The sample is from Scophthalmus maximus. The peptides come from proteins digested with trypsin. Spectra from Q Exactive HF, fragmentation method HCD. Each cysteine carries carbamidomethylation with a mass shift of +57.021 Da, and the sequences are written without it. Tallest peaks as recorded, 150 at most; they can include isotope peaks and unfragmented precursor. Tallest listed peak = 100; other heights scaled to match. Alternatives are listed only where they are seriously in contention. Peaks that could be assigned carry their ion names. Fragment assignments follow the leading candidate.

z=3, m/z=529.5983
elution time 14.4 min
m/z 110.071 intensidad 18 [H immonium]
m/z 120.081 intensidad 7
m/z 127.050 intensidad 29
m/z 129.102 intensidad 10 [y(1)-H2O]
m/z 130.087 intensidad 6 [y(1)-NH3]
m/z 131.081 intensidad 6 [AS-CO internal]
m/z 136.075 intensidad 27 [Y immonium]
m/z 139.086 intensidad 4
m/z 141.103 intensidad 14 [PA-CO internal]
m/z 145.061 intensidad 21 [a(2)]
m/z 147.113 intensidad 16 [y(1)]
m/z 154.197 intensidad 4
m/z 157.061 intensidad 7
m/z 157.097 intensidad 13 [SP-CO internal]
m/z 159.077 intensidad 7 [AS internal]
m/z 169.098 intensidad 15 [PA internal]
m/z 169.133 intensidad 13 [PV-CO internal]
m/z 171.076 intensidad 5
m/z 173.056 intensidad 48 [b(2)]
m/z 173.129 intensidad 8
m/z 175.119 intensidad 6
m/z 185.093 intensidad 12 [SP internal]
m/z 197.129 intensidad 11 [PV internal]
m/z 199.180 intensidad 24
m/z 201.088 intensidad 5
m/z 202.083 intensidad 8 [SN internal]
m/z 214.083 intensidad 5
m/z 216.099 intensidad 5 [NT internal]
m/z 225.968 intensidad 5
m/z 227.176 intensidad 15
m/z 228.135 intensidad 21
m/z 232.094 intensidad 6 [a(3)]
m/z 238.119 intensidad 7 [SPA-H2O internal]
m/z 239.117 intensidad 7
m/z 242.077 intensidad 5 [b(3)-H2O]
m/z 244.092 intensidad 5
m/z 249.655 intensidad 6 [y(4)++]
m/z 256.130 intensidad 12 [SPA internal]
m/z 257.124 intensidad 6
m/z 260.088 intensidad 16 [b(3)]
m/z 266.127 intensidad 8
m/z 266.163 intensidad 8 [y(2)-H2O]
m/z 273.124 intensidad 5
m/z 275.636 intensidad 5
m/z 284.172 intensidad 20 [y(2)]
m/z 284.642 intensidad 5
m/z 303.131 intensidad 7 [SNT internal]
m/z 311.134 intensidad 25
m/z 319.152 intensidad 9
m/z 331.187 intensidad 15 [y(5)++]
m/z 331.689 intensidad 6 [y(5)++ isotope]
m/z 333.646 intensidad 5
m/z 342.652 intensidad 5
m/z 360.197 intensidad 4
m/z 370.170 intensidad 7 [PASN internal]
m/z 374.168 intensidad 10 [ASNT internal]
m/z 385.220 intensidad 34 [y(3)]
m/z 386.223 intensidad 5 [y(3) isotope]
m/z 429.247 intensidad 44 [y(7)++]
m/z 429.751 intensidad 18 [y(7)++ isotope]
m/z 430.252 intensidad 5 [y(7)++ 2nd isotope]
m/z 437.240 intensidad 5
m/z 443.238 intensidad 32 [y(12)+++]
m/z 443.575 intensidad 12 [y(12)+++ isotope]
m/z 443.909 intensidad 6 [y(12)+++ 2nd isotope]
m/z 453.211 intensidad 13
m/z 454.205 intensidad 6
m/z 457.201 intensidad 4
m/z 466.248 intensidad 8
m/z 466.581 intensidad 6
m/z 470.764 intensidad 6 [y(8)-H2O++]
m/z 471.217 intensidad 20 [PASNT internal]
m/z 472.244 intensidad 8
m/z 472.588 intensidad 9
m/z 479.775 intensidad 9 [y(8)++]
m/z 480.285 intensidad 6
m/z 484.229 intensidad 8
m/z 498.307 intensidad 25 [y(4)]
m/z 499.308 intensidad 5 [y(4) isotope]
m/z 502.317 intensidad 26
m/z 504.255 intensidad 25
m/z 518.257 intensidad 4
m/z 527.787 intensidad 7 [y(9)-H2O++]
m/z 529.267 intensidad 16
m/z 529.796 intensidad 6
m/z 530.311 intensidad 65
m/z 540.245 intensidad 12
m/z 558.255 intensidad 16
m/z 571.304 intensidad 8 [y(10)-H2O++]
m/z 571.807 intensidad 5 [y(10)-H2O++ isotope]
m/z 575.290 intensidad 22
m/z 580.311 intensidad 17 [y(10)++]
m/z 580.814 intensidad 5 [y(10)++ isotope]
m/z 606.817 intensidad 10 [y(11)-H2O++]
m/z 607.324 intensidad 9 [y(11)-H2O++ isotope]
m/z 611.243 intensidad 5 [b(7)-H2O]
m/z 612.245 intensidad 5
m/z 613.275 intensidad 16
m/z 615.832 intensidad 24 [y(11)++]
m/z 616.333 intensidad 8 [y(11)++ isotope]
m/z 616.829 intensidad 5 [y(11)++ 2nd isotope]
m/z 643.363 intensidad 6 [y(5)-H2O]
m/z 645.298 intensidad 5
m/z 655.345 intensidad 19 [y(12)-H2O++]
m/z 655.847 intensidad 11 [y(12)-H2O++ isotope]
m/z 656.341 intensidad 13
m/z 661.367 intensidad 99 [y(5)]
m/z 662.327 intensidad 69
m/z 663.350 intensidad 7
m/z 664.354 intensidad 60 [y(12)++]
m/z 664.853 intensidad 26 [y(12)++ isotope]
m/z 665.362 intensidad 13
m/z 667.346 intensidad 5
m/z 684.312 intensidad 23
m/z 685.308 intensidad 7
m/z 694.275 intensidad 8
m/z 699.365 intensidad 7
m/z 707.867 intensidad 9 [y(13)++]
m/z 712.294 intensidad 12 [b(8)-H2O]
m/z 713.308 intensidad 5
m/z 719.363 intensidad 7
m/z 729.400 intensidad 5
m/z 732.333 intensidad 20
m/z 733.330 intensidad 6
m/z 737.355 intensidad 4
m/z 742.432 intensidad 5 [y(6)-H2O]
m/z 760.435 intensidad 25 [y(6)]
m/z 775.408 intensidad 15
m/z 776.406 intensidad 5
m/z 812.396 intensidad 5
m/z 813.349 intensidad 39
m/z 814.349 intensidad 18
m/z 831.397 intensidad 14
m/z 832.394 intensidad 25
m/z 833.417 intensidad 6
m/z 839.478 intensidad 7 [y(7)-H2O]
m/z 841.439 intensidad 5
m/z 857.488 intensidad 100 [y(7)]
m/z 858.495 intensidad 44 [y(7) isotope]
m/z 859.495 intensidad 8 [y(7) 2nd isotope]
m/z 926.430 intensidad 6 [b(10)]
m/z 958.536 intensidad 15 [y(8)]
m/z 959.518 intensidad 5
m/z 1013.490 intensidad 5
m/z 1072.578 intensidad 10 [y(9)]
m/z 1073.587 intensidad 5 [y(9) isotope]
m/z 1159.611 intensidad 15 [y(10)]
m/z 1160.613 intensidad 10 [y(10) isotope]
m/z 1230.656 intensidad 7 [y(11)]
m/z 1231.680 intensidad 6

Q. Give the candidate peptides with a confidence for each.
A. GDSPASNTPVYITHK, 0.99